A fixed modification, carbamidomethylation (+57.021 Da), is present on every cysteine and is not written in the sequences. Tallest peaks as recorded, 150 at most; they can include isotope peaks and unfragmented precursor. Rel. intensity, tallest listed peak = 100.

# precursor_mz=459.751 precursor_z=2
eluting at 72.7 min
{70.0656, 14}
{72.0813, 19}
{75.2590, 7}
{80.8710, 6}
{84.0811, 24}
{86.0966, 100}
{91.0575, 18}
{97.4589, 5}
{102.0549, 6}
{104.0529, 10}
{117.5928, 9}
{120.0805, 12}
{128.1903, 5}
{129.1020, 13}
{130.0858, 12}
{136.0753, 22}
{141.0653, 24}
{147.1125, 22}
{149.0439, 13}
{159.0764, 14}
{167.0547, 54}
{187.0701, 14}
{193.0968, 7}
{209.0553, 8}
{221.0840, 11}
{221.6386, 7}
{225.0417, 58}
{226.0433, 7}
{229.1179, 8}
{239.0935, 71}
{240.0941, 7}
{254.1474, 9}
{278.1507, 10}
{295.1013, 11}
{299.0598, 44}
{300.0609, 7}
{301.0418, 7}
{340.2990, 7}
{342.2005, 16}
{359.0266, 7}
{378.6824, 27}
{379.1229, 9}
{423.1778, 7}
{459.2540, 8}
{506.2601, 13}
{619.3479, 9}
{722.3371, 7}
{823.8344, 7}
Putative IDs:
1. ADLLDLMK [0.99]
Mods: none
Formula: C40H71N9O13S
Share of listed intensity explained: 32%
Bonds covered: 5 of 7
From protein: Iron(III) dicitrate transport protein FecA (fecA, A0A0K2G9R9)
Location: 643-650
Protein's organism: Nitrospira moscoviensis
Precursor neutral mass: 917.487 Da
Stretches of unproven order: A1-D2, D5-L6
Peak labels: 147.11 = y1, 278.15 = y2, 506.26 = y4, 619.35 = y5, 187.07 = b2, 129.10 = y1-H2O, 130.09 = y1-NH3, 159.08 = a2, 342.20 = internal-DLL, 84.08 = immonium K-NH3, 86.10 = immonium L/I, 104.05 = immonium M

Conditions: Species: Nitrospira moscoviensis. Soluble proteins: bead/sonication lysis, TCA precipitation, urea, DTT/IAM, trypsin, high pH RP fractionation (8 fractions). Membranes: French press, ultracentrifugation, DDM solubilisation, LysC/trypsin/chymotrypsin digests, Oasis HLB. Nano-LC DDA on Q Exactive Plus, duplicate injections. Sample conditions: run type: fraction series; strain: M-1; genome: NZ_CP011801.1; material: cells; medium: NOB mineral salts medium with nitrite; setting: membrane bioreactor, steady state; extract: soluble protein fraction, high pH reversed-phase fractionated; fraction: high pH fraction 4. Peptides were generated by digestion with trypsin.